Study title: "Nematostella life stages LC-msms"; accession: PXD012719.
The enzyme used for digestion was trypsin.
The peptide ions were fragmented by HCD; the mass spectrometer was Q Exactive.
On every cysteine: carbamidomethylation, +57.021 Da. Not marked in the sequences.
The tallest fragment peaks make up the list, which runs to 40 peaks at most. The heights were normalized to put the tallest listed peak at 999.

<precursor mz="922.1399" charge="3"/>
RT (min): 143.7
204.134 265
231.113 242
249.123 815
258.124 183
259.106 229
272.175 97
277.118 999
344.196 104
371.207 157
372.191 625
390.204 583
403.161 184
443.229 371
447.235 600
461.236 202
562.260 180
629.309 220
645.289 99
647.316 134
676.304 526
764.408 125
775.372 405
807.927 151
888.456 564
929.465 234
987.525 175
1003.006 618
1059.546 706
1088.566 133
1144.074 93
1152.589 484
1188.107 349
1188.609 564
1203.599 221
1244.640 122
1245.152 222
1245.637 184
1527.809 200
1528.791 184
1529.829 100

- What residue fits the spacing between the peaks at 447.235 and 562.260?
  The peaks are 115.025 apart, matching aspartate (D) with residue mass 115.027.

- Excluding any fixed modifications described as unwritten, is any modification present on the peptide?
  No.

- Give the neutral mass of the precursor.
  Subtract 1.00728 from the m/z and multiply the result by 3: 2763.398 Da.

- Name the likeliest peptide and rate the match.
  {"EFLAWLFNESPVKDTVLVNDGWGK": "secure"}

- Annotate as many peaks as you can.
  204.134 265 y2
231.113 242 none
249.123 815 a2
258.124 183 int(AW)
259.106 229 b2-H2O
272.175 97 none
277.118 999 b2
344.196 104 none
371.207 157 int(LAW)
372.191 625 b3-H2O
390.204 583 b3
403.161 184 none
443.229 371 b4-H2O
447.235 600 y4
461.236 202 b4
562.260 180 y5
629.309 220 b5-H2O
645.289 99 none
647.316 134 b5
676.304 526 y6
764.408 125 y14(2+)
775.372 405 y7
807.927 151 y15(2+)
888.456 564 y8
929.465 234 y17(2+)
987.525 175 y9
1003.006 618 y18(2+)
1059.546 706 y19(2+)
1088.566 133 y10
1144.074 93 y20-NH3(2+)
1152.589 484 y20(2+)
1188.107 349 b21(2+)
1188.609 564 b21(2+) isotope
1203.599 221 y11
1244.640 122 y22(2+)
1245.152 222 y22(2+) isotope
1245.637 184 none
1527.809 200 y14
1528.791 184 none
1529.829 100 none

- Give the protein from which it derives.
  alpha-L-fucosidase (NEMVEDRAFT_v1g120822, A7SJT4), residues 240 to 263.

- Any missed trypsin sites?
  1; cleavage was missed after K13.

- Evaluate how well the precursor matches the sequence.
  The error is +2.5 ppm, given a calculated m/z of 922.1375.

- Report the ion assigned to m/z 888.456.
  Identity of m/z 888.456: y8 - the last 8 residues (LVNDGWGK), charge 1+.